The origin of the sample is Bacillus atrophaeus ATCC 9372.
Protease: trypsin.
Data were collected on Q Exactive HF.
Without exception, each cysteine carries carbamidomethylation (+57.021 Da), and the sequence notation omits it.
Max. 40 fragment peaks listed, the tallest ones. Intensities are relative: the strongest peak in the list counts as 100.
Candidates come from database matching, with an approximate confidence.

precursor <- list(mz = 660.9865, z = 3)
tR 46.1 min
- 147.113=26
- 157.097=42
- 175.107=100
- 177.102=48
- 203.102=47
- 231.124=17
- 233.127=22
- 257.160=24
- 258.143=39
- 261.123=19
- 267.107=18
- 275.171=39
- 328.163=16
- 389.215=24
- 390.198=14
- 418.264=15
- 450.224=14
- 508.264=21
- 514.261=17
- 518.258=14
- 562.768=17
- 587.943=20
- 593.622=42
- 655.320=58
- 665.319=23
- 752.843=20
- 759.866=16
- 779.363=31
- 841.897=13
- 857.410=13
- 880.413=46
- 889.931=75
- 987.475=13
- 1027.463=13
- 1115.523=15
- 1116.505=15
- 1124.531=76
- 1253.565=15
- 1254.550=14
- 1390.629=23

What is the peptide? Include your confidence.
TTPYKHEPFTNFQDQK
Confidence in the match: 99%

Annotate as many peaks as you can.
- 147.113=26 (y(1))
- 157.097=42 (?)
- 175.107=100 (a(2))
- 177.102=48 (?)
- 203.102=47 (b(2))
- 231.124=17 (?)
- 233.127=22 (internal-PY-CO)
- 257.160=24 (y(2)-H2O)
- 258.143=39 (y(2)-NH3)
- 261.123=19 (internal-PY)
- 267.107=18 (internal-HE)
- 275.171=39 (y(2))
- 328.163=16 (?)
- 389.215=24 (internal-PYK)
- 390.198=14 (y(3))
- 418.264=15 (?)
- 450.224=14 (?)
- 508.264=21 (?)
- 514.261=17 (?)
- 518.258=14 (y(4))
- 562.768=17 (y(9)++)
- 587.943=20 (?)
- 593.622=42 (y(14)+++)
- 655.320=58 (internal-PYKHE)
- 665.319=23 (y(5))
- 752.843=20 (?)
- 759.866=16 (y(12)++)
- 779.363=31 (y(6))
- 841.897=13 (?)
- 857.410=13 (b(7))
- 880.413=46 (y(7))
- 889.931=75 (y(14)++)
- 987.475=13 (?)
- 1027.463=13 (?)
- 1115.523=15 (?)
- 1116.505=15 (?)
- 1124.531=76 (y(9))
- 1253.565=15 (y(10))
- 1254.550=14 (?)
- 1390.629=23 (y(11))